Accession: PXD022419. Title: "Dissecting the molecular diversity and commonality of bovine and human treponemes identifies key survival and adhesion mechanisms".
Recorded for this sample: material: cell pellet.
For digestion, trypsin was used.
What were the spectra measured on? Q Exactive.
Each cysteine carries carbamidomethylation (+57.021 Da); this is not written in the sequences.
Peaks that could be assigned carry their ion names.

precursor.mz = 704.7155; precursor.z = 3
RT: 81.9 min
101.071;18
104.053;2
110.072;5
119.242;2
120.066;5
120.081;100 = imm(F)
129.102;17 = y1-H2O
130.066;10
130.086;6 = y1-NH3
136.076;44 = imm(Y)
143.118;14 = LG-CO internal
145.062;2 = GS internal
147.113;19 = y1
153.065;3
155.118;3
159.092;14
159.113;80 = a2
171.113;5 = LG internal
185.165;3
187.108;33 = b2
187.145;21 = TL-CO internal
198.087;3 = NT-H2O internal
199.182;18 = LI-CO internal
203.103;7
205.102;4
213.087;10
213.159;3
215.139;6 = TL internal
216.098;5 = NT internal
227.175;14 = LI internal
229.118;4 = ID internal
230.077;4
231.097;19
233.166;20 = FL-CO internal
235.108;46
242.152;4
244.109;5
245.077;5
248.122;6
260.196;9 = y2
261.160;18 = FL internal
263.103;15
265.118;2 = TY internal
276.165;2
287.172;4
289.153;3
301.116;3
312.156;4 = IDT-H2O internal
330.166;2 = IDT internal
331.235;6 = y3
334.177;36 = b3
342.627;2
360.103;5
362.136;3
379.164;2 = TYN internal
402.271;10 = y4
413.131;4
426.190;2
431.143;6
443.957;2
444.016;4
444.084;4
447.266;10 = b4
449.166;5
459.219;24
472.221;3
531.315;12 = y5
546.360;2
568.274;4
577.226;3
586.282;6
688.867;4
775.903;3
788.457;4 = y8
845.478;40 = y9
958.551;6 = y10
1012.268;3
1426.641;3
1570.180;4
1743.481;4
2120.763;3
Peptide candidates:
1. SVFLIDTYNTLGSGIEAAIK (prob. 0.99)
Molecular formula: C96H154N22O31; Monoisotopic mass: 2111.1150 Da; Precursor mass error: +4.6 ppm; Matched intensity: 65%; Bonds covered: 11 of 19; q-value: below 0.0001; Source protein: Nicotinate phosphoribosyltransferase (HMPREF9195_00319, A0AA87TFJ3); Precursor neutral mass: 2111.125 Da; Residues the ladder does not order: S1-V2, I5-T10, S13-I15